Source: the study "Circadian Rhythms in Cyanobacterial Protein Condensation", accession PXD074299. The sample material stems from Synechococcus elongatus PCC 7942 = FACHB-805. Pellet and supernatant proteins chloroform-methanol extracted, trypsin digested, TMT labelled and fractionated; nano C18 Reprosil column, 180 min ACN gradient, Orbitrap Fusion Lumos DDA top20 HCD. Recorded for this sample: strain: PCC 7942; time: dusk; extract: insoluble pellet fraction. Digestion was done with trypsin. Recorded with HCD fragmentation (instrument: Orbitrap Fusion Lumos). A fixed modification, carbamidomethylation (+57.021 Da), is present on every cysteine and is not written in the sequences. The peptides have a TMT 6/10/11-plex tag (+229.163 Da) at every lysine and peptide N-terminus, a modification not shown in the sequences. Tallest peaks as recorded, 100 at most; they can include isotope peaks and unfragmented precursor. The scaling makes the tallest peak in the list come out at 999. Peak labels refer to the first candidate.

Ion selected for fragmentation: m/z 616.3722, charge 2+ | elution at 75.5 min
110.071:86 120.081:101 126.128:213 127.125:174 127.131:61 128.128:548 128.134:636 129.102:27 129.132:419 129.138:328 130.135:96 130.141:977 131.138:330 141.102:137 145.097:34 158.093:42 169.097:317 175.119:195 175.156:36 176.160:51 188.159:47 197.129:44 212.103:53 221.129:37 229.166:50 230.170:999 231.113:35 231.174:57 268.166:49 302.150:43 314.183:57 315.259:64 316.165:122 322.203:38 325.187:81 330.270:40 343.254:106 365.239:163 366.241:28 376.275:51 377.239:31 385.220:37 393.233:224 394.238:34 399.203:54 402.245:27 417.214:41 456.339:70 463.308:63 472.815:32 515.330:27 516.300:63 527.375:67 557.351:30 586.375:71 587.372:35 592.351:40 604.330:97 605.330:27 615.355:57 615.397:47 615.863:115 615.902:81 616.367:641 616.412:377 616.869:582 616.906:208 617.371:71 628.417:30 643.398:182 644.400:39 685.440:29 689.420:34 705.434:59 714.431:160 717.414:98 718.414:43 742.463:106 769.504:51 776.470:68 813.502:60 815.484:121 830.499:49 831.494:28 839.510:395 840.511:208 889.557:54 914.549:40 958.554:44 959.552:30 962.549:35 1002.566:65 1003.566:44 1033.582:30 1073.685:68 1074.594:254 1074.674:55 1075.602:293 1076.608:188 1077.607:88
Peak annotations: tag ion (230.170) | tag reporter (130.141) | p^2+ (616.367) | tag reporter (128.134) | p^2+ isotope (616.869) | tag reporter (128.128) | tag reporter (129.132) | y8 (839.510) | tag reporter (131.138) | tag reporter (129.138) | b1 (393.233) | tag reporter (126.128) | y8 isotope (840.511) | y1 (175.119) | tag reporter (127.125) | a1 (365.239) | y7 (742.463) | b4 (717.414) | b3 (604.330) | tag reporter (130.135) | internal-PNL (325.187) | p^2+ 2nd isotope (617.371) | tag reporter (127.131) | tag ion isotope (231.174) | y3-17 (314.183) | b5 (830.499) | b7 (958.554) | b4 isotope (718.414) | y1-17 (158.093) | y4-17 (385.220) | b1 isotope (394.238) | a4 (689.420) | b7 isotope (959.552) | y6 (628.417) | a1 isotope (366.241) | b5 isotope (831.494) | b3 isotope (605.330) | y5 (515.330) | y4 (402.245)
Proposed sequence: YPNLLAGVR
ID confidence: almost certain
Elemental formula: C54[13C]4H95N14[15N]O14
Error: +0.9 ppm
Bonds covered: 7 of 8
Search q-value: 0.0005
Measured neutral mass: 1230.730 Da
Residues whose order the peaks leave open: A6-G7
Likely also present: LLALESK/2 at m/z 616.41, with y1 (376.275) | b2 (456.339) | y2 (463.308) | b3 (527.375) | y3 (592.351) | y4 (705.434) | b5 (769.504) | y5 (776.470) | y6 (889.557)